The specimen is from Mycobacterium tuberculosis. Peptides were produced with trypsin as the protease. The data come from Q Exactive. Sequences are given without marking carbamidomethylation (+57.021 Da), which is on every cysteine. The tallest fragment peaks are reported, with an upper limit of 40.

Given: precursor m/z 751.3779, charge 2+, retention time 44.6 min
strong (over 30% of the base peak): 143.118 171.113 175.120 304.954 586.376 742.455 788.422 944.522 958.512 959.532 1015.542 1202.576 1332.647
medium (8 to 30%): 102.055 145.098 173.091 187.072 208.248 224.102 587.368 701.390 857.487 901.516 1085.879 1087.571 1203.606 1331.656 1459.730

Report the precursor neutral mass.
1500.741 Da, i.e. (m/z − 1.00728) × 2.

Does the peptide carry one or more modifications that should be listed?
None to report.

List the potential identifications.
1) AVEDEGLSDLAQVR, 99%

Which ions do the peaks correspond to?
102.055  imm E
143.118  a2
171.113  b2
175.120  y1
187.072  internal-EG
586.376  y5
701.390  y6
788.422  y7
901.516  y8
1087.571  y10
1331.656  y12
1332.647  y12 isotope